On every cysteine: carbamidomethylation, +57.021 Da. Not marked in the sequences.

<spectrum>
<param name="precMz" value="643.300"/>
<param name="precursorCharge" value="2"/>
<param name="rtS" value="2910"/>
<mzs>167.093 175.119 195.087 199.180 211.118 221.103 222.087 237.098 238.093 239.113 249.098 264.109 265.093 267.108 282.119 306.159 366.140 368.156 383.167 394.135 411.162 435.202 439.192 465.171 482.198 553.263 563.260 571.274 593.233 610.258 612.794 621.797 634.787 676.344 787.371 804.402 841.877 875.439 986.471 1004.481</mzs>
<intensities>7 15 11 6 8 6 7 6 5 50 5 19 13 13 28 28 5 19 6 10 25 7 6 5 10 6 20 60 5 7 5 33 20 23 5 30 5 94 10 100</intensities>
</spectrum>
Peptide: [Carbamyl]-THEAQIQEMR
Confidence: probable
Other possibilities: none
Molecular formula: C51H84N18O19S
Monoisotopic mass: 1284.5881 Da
Protein: Myosin-9 (MYH9, P35579)
Species: Homo sapiens
Observed mass: 1284.585 Da
What each peak is: 1004.481 [y8], 875.439 [y7], 571.274 [y9^2], 239.113 [int(HE-CO)], 804.402 [y6], 306.159 [y2], 282.119 [b2], 411.162 [b3], 676.344 [y5], 563.260 [y4], 634.787 [precursor-NH3^2], 264.109 [b2-H2O], 175.119 [y1], 267.108 [int(HE)], 482.198 [b4], 986.471 [y8-H2O], 610.258 [b5], 435.202 [y3], 383.167 [a3], 593.233 [b5-NH3], 249.098 [int(HE-H2O)], 787.371 [y6-NH3]

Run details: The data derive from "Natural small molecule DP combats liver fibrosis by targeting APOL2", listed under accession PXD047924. The sample is from Homo sapiens. Experimental condition: strain: LX-2; material: hepatic stellate cells (live-cell labeling); comparison: 20 µM DP-PT probe versus 20 µM DP-PT probe plus 100 µM DP. enzyme=trypsin. Measured on Q Exactive (HCD).